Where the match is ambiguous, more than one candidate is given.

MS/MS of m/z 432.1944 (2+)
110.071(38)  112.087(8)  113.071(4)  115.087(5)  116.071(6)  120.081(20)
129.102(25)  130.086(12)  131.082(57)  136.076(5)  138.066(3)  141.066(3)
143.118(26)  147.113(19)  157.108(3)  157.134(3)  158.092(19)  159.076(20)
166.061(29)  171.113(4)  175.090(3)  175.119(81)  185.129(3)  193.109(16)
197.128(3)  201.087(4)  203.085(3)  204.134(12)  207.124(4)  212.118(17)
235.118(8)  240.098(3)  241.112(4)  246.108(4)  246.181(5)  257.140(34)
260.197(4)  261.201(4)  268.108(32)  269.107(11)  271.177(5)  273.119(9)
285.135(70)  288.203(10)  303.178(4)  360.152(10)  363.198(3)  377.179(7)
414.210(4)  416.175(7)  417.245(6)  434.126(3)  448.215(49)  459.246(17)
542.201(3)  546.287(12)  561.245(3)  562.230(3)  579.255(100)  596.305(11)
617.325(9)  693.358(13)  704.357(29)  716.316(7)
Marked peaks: 175.119 [y1 +R] | 377.179 [y3 +SD] | 448.215 [y4 +A] | 579.255 [y5 +M] | 716.316 [y6 +H] | 285.135 [b2 +FH] | 416.175 [b3 +M] | 157.108 [y1-H2O] | 158.092 [y1-NH3] | 273.119 [y2-NH3] | 360.152 [y3-NH3] | 561.245 [y5-H2O] | 562.230 [y5-NH3] | 257.140 [a2] | 131.082 [internal-AS-CO] | 141.066 [internal-AS-H2O] | 159.076 [internal-AS] | 175.090 [internal-MA-CO] | 203.085 [internal-MA] | 241.112 [internal-HM-CO] | 269.107 [internal-HM] | 110.071 [immonium H] | 112.087 [immonium R-NH3] | 120.081 [immonium F]
Best candidate: FHMASDR (very strong)
Modified residues: none
Formula: C36H54N12O11S
Theoretical neutral mass: 862.3756 Da
Mass error: -1.5 ppm
Share of listed intensity explained: 59%
Cleavages seen: 5 of 6
Order taken from the database: S5-D6

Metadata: Species of origin: Homo sapiens. The sample: clinical group: histologically normal; time: adult; material: liver; extract: basic reversed-phase peptide fractionation; method: basic reversed-phase fractionation, LTQ Orbitrap Elite; fraction: 09. Enzyme used for proteolysis: trypsin. Fragmentation was done with HCD.